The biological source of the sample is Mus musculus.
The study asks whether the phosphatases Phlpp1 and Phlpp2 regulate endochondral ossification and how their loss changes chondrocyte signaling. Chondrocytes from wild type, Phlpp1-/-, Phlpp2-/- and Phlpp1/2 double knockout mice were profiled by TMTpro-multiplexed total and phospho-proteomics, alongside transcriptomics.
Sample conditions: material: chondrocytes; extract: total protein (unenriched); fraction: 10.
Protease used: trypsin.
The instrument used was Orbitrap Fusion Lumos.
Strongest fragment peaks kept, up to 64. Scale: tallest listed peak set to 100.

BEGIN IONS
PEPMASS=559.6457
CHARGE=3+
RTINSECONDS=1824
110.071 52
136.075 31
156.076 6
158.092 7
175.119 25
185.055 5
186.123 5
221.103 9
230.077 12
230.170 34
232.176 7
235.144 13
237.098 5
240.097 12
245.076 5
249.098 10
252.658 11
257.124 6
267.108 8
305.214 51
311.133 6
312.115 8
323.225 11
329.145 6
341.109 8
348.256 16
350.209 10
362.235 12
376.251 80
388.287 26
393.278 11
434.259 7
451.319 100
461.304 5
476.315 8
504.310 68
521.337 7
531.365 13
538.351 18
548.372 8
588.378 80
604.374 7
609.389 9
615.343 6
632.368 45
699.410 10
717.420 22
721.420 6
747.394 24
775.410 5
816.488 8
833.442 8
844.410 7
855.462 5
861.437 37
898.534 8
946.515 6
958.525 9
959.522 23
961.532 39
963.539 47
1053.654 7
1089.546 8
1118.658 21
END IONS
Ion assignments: 451.319 -> y1+ | 588.378 -> y2+ | 717.420 -> y3+ | 816.488 -> y4+ | 376.251 -> b1+ | 504.310 -> b2+ | 632.368 -> b3+ | 747.394 -> b4+ | 861.437 -> b5+ | 1089.546 -> b7+ | 699.410 -> y3-H2O+ | 350.209 -> y3-H2O++ | 615.343 -> b3-NH3+ | 844.410 -> b5-NH3+ | 348.256 -> a1+ | 476.315 -> a2+ | 604.374 -> a3+ | 833.442 -> a5+ | 230.077 -> internal N[Deamidated]N | 249.098 -> internal EH-H2O | 257.124 -> internal QQ | 267.108 -> internal EH | 329.145 -> internal N[Deamidated]NV | 110.071 -> imm H | 305.214 -> tag ion
Peptide matches:
- [TMTpro]-AQQN[Deamidated]NVEHK[TMTpro] - 95%
PTMs: a TMTpro tag on the N-terminus, deamidation on N4 and a TMTpro tag on K9
Calculated mass: 1675.9139 Da
Mass error: +0.8 ppm
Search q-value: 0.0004
Measured neutral mass: 1675.915 Da